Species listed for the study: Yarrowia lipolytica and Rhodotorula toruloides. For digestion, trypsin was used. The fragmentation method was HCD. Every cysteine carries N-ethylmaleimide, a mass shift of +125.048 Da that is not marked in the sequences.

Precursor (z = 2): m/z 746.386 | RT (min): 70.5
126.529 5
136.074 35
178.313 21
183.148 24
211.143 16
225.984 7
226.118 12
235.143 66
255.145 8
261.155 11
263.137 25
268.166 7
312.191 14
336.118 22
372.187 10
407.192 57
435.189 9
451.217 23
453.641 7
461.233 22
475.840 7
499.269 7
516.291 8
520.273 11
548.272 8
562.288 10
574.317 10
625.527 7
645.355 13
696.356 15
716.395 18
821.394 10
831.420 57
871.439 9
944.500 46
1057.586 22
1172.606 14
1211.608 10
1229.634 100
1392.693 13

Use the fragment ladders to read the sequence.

The precursor sits at m/z 746.386 with charge 2+, so the neutral mass is 1490.757 Da.

y ladder from the C-terminus, baseline water + proton = 19.018:
y2 261.155: +242.137 = maybe E + L/I, or K + N; order not shown
y4 461.233: +200.078 = maybe A + E; order not shown
y5 574.317: +113.084 = L/I
y6 645.355: +71.038 = A
y7 716.395: +71.040 = A
y8 831.420: +115.025 = D
y9 944.500: +113.080 = L/I
y10 1057.586: +113.086 = L/I
y11 1172.606: +115.020 = D
y12 1229.634: +57.028 = G
y13 1392.693: +163.059 = Y
MH+ - last y ion: 99.07 = V

For the b series, read from the N-terminus and start from a proton (1.007):
b2 263.137: +262.130 = maybe V + Y; order not shown
b4 435.189: +172.052 = maybe D + G; order not shown
b5 548.272: +113.083 = L/I

Partial sequence: VYGDLLDAAL[200.078 Da][242.137 Da]. Leu and Ile weigh the same, so both are written L.

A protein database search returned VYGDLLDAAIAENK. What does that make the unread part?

AE accounts for the 200.078 gap (calc. 200.080).
NK accounts for the 242.137 gap (calc. 242.138).
Its calculated mass is 1490.762 Da, and the precursor gives 1490.757.

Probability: 99%
Ions assigned: 136.074 [Y immonium], 235.143 [a2], 261.155 [y2], 263.137 [b2], 336.118 [internal YGD], 372.187 [y3-H2O], 407.192 [a4], 435.189 [b4], 461.233 [y4], 520.273 [a5], 548.272 [b5], 574.317 [y5], 645.355 [y6], 716.395 [y7], 831.420 [y8], 944.500 [y9], 1057.586 [y10], 1172.606 [y11], 1211.608 [y12-H2O], 1229.634 [y12], 1392.693 [y13]